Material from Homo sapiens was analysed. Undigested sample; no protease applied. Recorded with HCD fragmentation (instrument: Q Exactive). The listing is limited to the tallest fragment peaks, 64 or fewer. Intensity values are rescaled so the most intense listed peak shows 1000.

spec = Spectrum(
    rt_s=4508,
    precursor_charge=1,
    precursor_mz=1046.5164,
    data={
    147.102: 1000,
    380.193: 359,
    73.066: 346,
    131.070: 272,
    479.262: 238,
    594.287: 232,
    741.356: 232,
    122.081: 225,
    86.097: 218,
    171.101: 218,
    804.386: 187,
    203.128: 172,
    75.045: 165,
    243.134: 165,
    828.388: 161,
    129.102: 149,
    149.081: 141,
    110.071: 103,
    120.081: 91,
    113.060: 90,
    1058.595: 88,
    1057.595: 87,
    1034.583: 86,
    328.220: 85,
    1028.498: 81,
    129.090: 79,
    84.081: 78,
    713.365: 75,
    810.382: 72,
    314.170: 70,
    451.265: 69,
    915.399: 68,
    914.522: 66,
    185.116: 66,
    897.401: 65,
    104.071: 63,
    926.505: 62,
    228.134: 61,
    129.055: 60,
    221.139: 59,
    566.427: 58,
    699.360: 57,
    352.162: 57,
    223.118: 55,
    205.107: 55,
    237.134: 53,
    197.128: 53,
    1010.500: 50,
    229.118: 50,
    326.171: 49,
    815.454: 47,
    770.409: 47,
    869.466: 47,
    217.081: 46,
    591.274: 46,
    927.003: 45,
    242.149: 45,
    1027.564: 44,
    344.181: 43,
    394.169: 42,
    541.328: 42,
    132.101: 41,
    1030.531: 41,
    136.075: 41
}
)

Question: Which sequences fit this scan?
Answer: {"LEHVDFSSL": "99%"}

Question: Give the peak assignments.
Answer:
86.097	immonium L/I
110.071	immonium H
120.081	immonium F
132.101	y1
243.134	b2
352.162	int HVD
380.193	b3
451.265	a4
479.262	b4
594.287	b5
713.365	a6
741.356	b6
804.386	y7
810.382	b7-H2O
828.388	b7
897.401	b8-H2O
1028.498	p-H2O

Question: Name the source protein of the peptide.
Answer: DENN domain-containing protein 2D (DENND2D, Q9H6A0), residues 227 to 235.

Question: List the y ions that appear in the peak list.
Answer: y1 and y7.

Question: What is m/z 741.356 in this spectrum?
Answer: The peak at m/z 741.356 comes from b6, that is, the first 6 residues (LEHVDF), charge 1+.